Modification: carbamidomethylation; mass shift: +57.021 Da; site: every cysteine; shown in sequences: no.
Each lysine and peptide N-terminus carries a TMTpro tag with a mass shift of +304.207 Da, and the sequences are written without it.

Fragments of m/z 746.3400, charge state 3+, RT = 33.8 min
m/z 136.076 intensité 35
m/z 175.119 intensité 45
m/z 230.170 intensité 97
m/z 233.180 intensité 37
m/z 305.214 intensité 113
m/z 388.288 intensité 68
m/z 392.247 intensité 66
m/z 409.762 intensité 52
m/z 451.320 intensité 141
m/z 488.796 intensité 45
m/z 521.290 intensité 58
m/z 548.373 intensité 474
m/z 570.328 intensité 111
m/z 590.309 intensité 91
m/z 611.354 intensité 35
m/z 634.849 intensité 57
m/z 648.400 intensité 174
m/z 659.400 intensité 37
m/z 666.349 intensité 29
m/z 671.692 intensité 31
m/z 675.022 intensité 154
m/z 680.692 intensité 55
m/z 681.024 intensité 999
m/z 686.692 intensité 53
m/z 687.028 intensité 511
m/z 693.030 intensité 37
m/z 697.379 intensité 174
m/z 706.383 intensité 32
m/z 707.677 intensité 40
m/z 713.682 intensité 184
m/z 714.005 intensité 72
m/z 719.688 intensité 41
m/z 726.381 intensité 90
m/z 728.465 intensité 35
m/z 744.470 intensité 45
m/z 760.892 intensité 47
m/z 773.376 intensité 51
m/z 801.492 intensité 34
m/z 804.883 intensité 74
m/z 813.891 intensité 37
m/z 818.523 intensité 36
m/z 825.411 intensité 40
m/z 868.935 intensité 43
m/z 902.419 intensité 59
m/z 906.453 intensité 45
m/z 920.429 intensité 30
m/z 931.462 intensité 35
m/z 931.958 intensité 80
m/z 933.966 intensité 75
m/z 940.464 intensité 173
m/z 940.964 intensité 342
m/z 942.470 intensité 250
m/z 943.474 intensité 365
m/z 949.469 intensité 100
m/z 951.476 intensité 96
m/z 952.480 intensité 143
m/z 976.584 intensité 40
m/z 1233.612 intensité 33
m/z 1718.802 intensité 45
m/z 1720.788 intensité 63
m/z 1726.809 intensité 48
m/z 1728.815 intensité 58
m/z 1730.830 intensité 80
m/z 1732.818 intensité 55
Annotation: 451.320 y1 +K | 818.523 y5 | 409.762 y5^2 | 976.584 y7 +GT | 488.796 y7^2 | 570.328 y8^2 +Y | 634.849 y9^2 +E | 392.247 b1 +S | 521.290 b2 +E | 744.470 y4-NH3 | 801.492 y5-NH3 | 726.381 y12-H3PO4^2 | 590.309 b3-H3PO4 | 713.682 prec-H3PO4^3 | 136.076 imm Y | 305.214 tag ion
Candidate sequences: {"SES[Phospho]GGS[Phospho]EYGTGPGRK": "99%"}
Mods: phosphorylation on S3 and phosphorylation on S6
Formula: C75[13C]14H145N21[15N]4O37P2
Share of listed intensity explained: 17%
Backbone bonds with an ion: 7 of 14
From protein: Chromodomain-helicase-DNA-binding protein 3 (CHD3, Q12873)
Neutral mass: 2235.998 Da

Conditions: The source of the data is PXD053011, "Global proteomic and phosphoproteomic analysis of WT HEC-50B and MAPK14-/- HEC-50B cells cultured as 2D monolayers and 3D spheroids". Organism of origin: Homo sapiens. Conditions of this sample: strain: HEC-50B; material: cells; time: 12 days culture; extract: phosphopeptides (Fe-NTA enrichment); mixed conditions: wild type and MAPK14 knockout, 2D monolayer and 3D spheroid; fraction: 1. Protease for the digest: trypsin. Mass spectrometer: Orbitrap Exploris 480. Fragmentation method: HCD.